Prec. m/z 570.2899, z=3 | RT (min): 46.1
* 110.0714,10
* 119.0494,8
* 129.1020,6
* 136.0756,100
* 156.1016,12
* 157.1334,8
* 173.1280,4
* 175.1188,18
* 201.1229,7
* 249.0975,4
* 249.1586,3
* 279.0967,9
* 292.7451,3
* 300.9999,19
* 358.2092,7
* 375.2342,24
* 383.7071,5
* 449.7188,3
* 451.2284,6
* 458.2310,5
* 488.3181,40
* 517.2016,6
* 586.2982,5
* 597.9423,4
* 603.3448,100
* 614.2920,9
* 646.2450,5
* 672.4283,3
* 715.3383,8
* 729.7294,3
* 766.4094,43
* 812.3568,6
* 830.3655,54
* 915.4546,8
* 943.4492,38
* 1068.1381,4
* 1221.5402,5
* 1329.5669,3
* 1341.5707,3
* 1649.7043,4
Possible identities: {"ALEHYTDLYDIK(lac)R": "probable, 90%"}
Modified residues: lactylation on K12 | Matched intensity: 83%
Fragment ions:
* 110.0714,10 imm H
* 119.0494,8 ?
* 129.1020,6 ?
* 136.0756,100 imm Y
* 156.1016,12 ?
* 157.1334,8 a2+
* 173.1280,4 ?
* 175.1188,18 y1+
* 201.1229,7 ?
* 249.0975,4 ?
* 249.1586,3 ?
* 279.0967,9 YD internal
* 292.7451,3 ?
* 300.9999,19 ?
* 358.2092,7 y2-NH3+
* 375.2342,24 y2+
* 383.7071,5 y5++
* 449.7188,3 ?
* 451.2284,6 b4+
* 458.2310,5 ?
* 488.3181,40 y3+
* 517.2016,6 HYTD internal
* 586.2982,5 a5+
* 597.9423,4 ?
* 603.3448,100 y4+
* 614.2920,9 b5+
* 646.2450,5 ?
* 672.4283,3 ?
* 715.3383,8 b6+
* 729.7294,3 ?
* 766.4094,43 y5+
* 812.3568,6 b7-H2O+
* 830.3655,54 b7+
* 915.4546,8 a8+
* 943.4492,38 b8+
* 1068.1381,4 ?
* 1221.5402,5 b10+
* 1329.5669,3 ?
* 1341.5707,3 ?
* 1649.7043,4 ?

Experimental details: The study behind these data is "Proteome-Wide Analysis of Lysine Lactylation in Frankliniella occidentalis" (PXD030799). The sample was obtained from Frankliniella sp. BIOUG14947-G11. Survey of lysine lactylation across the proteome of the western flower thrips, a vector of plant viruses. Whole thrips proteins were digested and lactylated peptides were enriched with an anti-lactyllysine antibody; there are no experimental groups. Whole thrips ground in liquid nitrogen, urea lysis, TCA precipitation, trypsin digestion, anti-L-lactyllysine antibody immunoaffinity enrichment; nanoLC reversed-phase C18, 60 min gradient, Orbitrap data-dependent MS/MS (HCD). Sample conditions: material: whole insect; extract: anti-lactyllysine immunoaffinity enrichment. The proteins underwent trypsin digestion. Mass spectrometer: Q Exactive HF. Fragmentation method: HCD.